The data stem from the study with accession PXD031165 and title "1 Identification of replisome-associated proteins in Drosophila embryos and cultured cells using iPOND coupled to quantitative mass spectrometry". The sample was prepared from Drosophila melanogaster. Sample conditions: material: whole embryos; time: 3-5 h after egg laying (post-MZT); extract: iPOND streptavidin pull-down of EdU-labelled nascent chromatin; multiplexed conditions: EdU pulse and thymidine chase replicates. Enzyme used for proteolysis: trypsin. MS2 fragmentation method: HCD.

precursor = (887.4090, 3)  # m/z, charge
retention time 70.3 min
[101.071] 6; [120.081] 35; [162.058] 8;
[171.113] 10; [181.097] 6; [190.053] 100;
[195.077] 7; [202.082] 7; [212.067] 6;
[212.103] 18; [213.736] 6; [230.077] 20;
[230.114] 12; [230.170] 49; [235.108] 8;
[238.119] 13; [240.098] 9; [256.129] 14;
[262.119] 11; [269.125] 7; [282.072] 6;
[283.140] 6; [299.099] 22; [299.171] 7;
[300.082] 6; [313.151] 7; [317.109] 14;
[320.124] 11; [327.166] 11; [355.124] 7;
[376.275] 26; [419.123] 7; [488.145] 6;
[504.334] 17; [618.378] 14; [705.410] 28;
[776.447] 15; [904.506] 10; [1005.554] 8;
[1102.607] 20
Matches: {"[+42.0106]-M[+15.9949]NDSFGDFNATQTAPTGAASNQK[+229.1629]": "90%"}
PTMs: acetylation on the N-terminus, oxidation on M1 and a TMT 6/10/11-plex tag on K23; Formula: C108[13C]4H171N30[15N]O42S; Calculated monoisotopic mass: 2659.2023 Da; Error: +1.1 ppm; Matched intensity: 88%; Bond coverage: 10 of 22; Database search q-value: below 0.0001; Neutral mass: 2659.205 Da; Stretches of unproven order: N2-D3, S4-A14, G17-A18
Annotated peaks: imm. Q = 101.071, imm. F = 120.081, a1 = 162.058, b1 = 190.053, int(SN) = 202.082, int(TQ-H2O) = 212.103, int(ND) = 230.077, int(TQ) = 230.114, tag ion = 230.170, int(SF) = 235.108, int(PTG-H2O) = 238.119, b2-CH4SO = 240.098, int(PTG) = 256.129, int(FN) = 262.119, int(NDS-H2O) = 299.099, int(NDS) = 317.109, int(FGD) = 320.124, int(APTG) = 327.166, b3-CH4SO = 355.124, y1 = 376.275, b3 = 419.123, b4-H2O = 488.145, y2 = 504.334, y3 = 618.378, y4 = 705.410, y5 = 776.447, y7 = 904.506, y8 = 1005.554, y9 = 1102.607